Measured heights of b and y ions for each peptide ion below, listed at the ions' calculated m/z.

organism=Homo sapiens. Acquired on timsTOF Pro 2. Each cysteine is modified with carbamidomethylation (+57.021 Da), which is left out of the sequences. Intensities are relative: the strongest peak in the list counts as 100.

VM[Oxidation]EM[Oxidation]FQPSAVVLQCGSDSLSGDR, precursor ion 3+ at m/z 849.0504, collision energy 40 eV
[1294.569,40] y12;[1181.485,39] y11;[1152.506,48] b10;
[1053.438,26] b9;[1053.427,37] y10;[893.396,85] y9;
[874.418,51] y17^2;[798.316,85] b6;[749.342,73] y7;
[697.322,6] y13^2;[634.315,70] y6;[591.246,65] y11^2;
[547.283,63] y5;[523.189,73] b4;[434.199,100] y4;
[347.167,79] y3

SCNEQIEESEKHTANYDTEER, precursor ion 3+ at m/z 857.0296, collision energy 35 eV
[1363.624,27] y11;[1206.458,45] b10;[1197.985,61] b20^2;
[1133.464,70] b19^2;[1104.488,64] y18^2;[1098.470,40] y9;
[1039.967,71] y17^2;[975.937,83] y16^2;[926.385,65] y7;
[879.373,51] b15^2;[854.874,47] y14^2;[812.342,39] y6;
[790.353,100] y13^2;[786.833,65] b13^2;[736.310,89] b12^2;
[732.298,42] b6;[682.315,13] y11^2;[649.279,44] y5;
[534.252,63] y4;[491.155,55] b4;[217.106,70] y3^2

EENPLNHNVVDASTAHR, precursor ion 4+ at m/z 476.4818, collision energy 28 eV
[1069.538,17] y10;[757.359,62] y7;[642.332,42] y6;
[571.295,36] y5;[484.263,43] y4;[383.215,96] y3;
[312.178,84] y2;[242.635,100] y4^2